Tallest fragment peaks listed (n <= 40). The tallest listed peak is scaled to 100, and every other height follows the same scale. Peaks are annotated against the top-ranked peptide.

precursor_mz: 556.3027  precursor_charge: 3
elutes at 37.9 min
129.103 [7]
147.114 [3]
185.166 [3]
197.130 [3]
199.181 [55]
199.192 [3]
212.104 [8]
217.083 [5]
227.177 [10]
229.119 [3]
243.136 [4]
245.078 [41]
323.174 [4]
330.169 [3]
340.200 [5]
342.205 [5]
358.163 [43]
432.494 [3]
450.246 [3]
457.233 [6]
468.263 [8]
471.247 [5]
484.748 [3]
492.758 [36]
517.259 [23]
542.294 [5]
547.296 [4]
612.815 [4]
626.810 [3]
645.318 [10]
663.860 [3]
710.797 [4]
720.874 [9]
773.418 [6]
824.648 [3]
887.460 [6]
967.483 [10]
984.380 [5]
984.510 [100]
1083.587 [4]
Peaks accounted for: y4 = 517.259; y5 = 645.318; y6 = 773.418; y7 = 887.460; y8 = 984.510; y8++ = 492.758; y9 = 1083.587; y9++ = 542.294; y12++ = 720.874; b2 = 227.177; b3 = 342.205; b4 = 471.247; y8-NH3 = 967.483; a2 = 199.181; internal VP = 197.130; internal PN = 212.104; internal DE-CO = 217.083; internal ID = 229.119; internal EL = 243.136; internal DE = 245.078; internal PNK = 340.200; internal IDE = 358.163; internal DELV = 457.233; internal PNKQ = 468.263
Top hit: LIDELVPNKQPNMR (firm, 99%)
Modifications: none
Molecular formula: C72H123N21O22S
Calculated mass: 1665.8872 Da
Precursor mass error: -0.6 ppm
Explained intensity: 87%
Backbone bonds with an ion: 9 of 13
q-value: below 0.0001
Order not shown by the fragments: P11-R14

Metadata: Cleaved with trypsin. MS instrument: Orbitrap Exploris 480 | fragmentation: HCD.